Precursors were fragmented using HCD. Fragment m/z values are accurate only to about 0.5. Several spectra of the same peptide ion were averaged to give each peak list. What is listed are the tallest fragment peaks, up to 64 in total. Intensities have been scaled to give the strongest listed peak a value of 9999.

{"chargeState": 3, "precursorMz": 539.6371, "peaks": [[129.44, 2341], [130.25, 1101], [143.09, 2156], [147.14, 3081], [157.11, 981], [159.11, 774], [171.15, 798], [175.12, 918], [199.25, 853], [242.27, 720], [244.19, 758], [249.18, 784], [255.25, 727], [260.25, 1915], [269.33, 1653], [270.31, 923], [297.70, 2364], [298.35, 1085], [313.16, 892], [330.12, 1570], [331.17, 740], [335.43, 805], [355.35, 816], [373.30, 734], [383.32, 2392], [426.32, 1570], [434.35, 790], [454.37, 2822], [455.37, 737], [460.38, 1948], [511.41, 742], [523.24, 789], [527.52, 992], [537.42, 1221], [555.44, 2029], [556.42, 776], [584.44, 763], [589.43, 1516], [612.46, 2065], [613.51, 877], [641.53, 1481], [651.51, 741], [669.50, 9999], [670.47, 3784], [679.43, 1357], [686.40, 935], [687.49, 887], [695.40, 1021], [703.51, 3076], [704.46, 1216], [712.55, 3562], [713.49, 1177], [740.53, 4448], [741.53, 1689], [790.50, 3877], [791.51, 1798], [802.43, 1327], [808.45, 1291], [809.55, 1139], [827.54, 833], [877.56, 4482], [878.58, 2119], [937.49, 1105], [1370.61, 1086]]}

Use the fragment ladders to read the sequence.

With m/z 539.6371 and charge 3+, the precursor has a neutral mass of 1615.889 Da.

y ions read from the C-terminal end; the starting point is water plus a proton (19.018):
y1 147.14: +128.12 = K/Q
y2 260.25: +113.11 = L/I
y3 373.30: +113.05 = L/I
y4 460.38: +87.08 = S
y5 589.43: +129.05 = E
y6 703.51: +114.08 = N
y7 790.50: +86.99 = S
y8 877.56: +87.06 = S
From: last y ion; to: whole peptide (MH+); difference: 739.34 = a stretch that the mass alone does not identify

Reading from the N-terminal end, the b series starts at a proton (1.007):
b 383.32: +382.31 = a stretch that the mass alone does not identify
b 454.37: +71.05 = A
b 555.44: +101.07 = T
b 612.46: +57.02 = G
b 669.50: +57.04 = G
b 740.53: +71.03 = A
b 827.54: +87.01 = S

Result: [382.31]ATGGASSNESLL(K/Q), incomplete where a mass is shown. Each L may be isoleucine.

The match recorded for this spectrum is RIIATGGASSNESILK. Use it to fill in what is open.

382.31 Da is RII, whose residues add up to 382.269.
Its calculated mass is 1615.889 Da, and the precursor gives 1615.889.

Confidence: secure
Labelled peaks: 147.14 (y1); 260.25 (y2); 335.43 (b7 2+); 355.35 (a3 or y3-H2O); 373.30 (y3); 383.32 (b3); 454.37 (b4); 455.37 (b4 13C); 460.38 (y4); 537.42 (b5-H2O); 555.44 (b5); 556.42 (b5 13C); 584.44 (a6); 589.43 (y5); 612.46 (b6); 613.51 (b6 13C); 651.51 (b7-H2O); 669.50 (b7); 670.47 (b7 13C); 679.43 (b14 2+); 686.40 (y6-NH3); 703.51 (y6); 704.46 (y6 13C); 740.53 (b8); 741.53 (b8 13C); 790.50 (y7); 791.51 (y7 13C); 827.54 (b9); 877.56 (y8); 878.58 (y8 13C)